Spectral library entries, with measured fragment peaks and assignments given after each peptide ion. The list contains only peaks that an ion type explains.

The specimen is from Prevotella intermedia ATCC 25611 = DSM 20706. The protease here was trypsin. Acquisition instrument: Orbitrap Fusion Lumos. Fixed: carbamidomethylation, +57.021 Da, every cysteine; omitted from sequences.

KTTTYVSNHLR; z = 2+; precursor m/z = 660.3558
101.107 4 "a1"
136.076 4 "Imm-Y"
175.119 17 "y1"
212.139 8 "b2-H2O"
230.150 16 "b2"
265.118 6 "internal TY"
288.203 10 "y2"
444.740 7 "y7++"
539.307 7 "y4"
545.787 14 "y9++"
577.296 7 "b5-H2O"
595.306 6 "b5"
596.308 15 "y10++"
626.337 56 "y5"
651.352 11 "prec-H2O++"
651.846 18 "prec-NH3++"
694.378 6 "b6"
725.405 54 "y6"
888.468 55 "y7"
989.518 54 "y8"
1072.549 10 "y9-H2O"
1090.562 100 "y9"
1173.596 10 "y10-H2O"
1174.586 10 "y10-NH3"
1191.610 85 "y10"
ID confidence: 0.99